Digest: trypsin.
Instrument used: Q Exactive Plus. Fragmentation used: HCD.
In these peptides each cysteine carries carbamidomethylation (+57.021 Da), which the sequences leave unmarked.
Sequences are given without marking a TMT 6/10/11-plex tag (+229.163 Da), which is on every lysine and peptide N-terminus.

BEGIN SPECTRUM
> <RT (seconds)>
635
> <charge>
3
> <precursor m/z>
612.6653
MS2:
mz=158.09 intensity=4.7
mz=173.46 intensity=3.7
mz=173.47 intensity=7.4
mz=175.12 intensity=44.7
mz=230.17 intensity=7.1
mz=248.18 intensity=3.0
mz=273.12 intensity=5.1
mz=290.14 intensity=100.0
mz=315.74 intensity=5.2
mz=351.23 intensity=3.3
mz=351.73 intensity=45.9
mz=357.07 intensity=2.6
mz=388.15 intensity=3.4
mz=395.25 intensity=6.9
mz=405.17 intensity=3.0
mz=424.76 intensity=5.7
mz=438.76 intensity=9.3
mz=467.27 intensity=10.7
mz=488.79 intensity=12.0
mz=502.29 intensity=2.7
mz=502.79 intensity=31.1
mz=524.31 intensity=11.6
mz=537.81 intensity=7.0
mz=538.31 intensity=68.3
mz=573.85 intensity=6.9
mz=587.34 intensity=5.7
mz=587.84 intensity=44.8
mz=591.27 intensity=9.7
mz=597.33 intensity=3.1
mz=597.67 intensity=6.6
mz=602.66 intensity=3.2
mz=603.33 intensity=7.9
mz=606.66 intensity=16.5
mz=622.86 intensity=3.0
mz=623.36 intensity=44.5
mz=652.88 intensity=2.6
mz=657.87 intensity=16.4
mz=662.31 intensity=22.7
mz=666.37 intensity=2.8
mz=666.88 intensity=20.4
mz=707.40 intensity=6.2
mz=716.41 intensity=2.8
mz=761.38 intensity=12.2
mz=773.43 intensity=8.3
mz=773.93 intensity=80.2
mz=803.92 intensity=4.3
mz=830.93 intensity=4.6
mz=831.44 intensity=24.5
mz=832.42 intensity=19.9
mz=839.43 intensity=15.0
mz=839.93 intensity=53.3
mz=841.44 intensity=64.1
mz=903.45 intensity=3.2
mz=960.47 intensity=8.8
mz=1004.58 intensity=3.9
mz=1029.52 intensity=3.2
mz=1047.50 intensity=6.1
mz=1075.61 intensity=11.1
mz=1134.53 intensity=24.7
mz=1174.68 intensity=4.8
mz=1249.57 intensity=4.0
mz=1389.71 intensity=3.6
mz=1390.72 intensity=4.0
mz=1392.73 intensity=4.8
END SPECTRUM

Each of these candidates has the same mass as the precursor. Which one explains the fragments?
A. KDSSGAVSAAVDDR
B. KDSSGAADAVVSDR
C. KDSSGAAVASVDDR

Final answer: C, KDSSGAAVASVDDR. Series b and y, matched ions: 19 for A, 19 for B and 26 for C.

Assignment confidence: confident
Annotation: 158.09 y1-NH3, 175.12 y1, 230.17 intact tag, 273.12 y2-NH3, 290.14 y2, 351.73 b2 2+, 388.15 y3-NH3, 395.25 b3 2+, 405.17 y3, 438.76 b4 2+, 467.27 b5 2+, 502.79 b6 2+, 538.31 b7 2+, 587.84 b8 2+, 591.27 y5, 606.66 parent-H2O 3+, 623.36 b9 2+, 657.87 b10-H2O 2+, 662.31 y6, 666.88 b10 2+, 707.40 b11-H2O 2+, 716.41 b11 2+, 761.38 y7, 773.93 b12 2+, 831.44 b13 2+, 903.45 y9, 960.47 y10, 1004.58 b6, 1047.50 y11, 1075.61 b7, 1134.53 y12, 1174.68 b8, 1249.57 y13